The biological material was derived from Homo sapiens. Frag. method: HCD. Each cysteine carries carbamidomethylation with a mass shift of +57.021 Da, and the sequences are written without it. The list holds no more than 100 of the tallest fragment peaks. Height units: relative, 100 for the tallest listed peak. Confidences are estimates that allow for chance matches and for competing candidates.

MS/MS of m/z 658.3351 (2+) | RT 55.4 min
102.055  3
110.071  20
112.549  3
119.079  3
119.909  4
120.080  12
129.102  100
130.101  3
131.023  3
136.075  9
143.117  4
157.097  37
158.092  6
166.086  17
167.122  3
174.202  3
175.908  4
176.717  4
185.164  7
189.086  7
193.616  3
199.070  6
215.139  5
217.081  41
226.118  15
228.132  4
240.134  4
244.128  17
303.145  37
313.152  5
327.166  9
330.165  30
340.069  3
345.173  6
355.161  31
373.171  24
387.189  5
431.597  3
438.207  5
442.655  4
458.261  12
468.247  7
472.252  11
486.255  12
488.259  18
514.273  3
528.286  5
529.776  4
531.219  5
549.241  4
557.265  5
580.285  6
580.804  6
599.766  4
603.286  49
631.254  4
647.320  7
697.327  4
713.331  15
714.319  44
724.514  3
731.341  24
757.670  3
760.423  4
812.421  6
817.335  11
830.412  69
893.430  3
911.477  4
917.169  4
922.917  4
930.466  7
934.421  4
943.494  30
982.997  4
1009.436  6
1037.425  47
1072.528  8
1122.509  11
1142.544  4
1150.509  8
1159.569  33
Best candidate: GVSEIVQN[Deamidated]GKHF, probability 0.99
Modified residues: deamidation on N8; Formula: C58H90N16O19; Matched intensity: 72%; Bonds covered: 9 of 11; Source protein: Fatty acid-binding protein, liver (FABP1, P07148); Residues: 37-48; Species: Homo sapiens; Residues the ladder does not order: G1-V2, G9-K10
Labelled peaks: 166.09 is y1+ | 303.15 is y2+ | 488.26 is y4+ | 603.29 is y5+ | 731.34 is y6+ | 830.41 is y7+ | 943.49 is y8+ | 472.25 is y8++ | 1072.53 is y9+ | 1159.57 is y10+ | 580.29 is y10++ | 157.10 is b2+ | 244.13 is b3+ | 373.17 is b4+ | 486.26 is b5+ | 714.32 is y6-NH3+ | 1142.54 is y10-NH3+ | 226.12 is b3-H2O+ | 355.16 is b4-H2O+ | 468.25 is b5-H2O+ | 129.10 is a2+ | 345.17 is a4+ | 458.26 is a5+ | 189.09 is int. SE-CO | 199.07 is int. SE-H2O | 217.08 is int. SE | 228.13 is int. VQ | 330.17 is int. SEI | 438.21 is int. N[Deamidated]GKH | 102.06 is immonium E | 110.07 is immonium H | 120.08 is immonium F